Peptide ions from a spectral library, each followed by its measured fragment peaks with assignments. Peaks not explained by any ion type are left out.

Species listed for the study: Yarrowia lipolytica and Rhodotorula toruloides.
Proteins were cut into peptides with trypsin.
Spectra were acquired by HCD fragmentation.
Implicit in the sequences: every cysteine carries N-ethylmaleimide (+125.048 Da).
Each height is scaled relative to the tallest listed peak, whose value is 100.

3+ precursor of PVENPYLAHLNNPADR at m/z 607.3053
110.070; 18 (immonium H)
169.132; 100 (a2)
175.118; 30 (y1)
197.127; 40 (b2)
326.170; 18 (b3)
440.214; 16 (b4)
458.233; 15 (y4)
468.734; 21 (y8++)
511.258; 14 (b9++)
560.797; 11 (y10++)
572.274; 12 (y5)
642.327; 10 (y11++)
682.341; 10 (y12-NH3++)
686.320; 40 (y6)
690.853; 100 (y12++)
747.873; 39 (y13++)
799.404; 46 (y7)
803.389; 24 (y14-H2O++)
812.395; 86 (y14++)
861.929; 45 (y15++)
884.447; 11 (b8)
936.461; 51 (y8)
1007.498; 36 (y9)
1120.584; 25 (y10)
Estimated confidence: secure

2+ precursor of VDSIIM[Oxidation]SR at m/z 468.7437
175.118; 5 (y1)
187.107; 36 (a2)
215.101; 51 (b2)
262.150; 6 (y2)
284.123; 16 (b3-H2O)
302.133; 20 (b3)
345.186; 6 (y3-CH4SO)
352.690; 6 (y6-H2O++)
397.204; 6 (b4-H2O)
409.185; 21 (y3)
458.271; 28 (y4-CH4SO)
459.736; 8 (prec-H2O++)
522.270; 100 (y4)
635.354; 22 (y5)
658.389; 44 (y6-CH4SO)
722.386; 88 (y6)
773.416; 21 (y7-CH4SO)
819.401; 13 (y7-H2O)
837.411; 61 (y7)
Estimated confidence: secure

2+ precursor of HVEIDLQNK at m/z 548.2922
110.070; 51 (immonium H)
129.101; 21 (y1-H2O)
130.085; 6 (y1-NH3)
147.112; 10 (y1)
209.138; 72 (a2)
215.137; 6 (int(EI-CO))
229.117; 4 (int(VE))
237.133; 71 (b2)
243.135; 6 (int(EI))
244.128; 8 (y2-NH3)
261.154; 28 (y2)
348.165; 13 (b3-H2O)
366.176; 12 (b3)
371.202; 4 (y3-H2O)
372.186; 7 (y3-NH3)
389.213; 7 (y3)
479.260; 10 (b4)
502.297; 25 (y4)
539.284; 8 (prec-H2O++)
539.779; 11 (prec-NH3++)
594.287; 41 (b5)
617.325; 10 (y5)
707.370; 21 (b6)
730.408; 14 (y6)
835.428; 23 (b7)
841.439; 9 (y7-H2O)
842.425; 6 (y7-NH3)
859.449; 100 (y7)
949.471; 7 (b8)
958.517; 44 (y8)
Estimated confidence: secure

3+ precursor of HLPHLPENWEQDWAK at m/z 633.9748
110.071; 54 (immonium H)
129.101; 51 (y1-H2O)
147.112; 49 (y1)
159.090; 52 (immonium W)
223.156; 47 (a2)
251.148; 70 (b2)
348.201; 50 (b3)
485.260; 89 (b4)
598.344; 83 (b5)
651.789; 99 (y10++)
825.390; 63 (y13++)
962.437; 47 (y7)
1076.490; 53 (y8)
1302.570; 100 (y10)
Estimated confidence: secure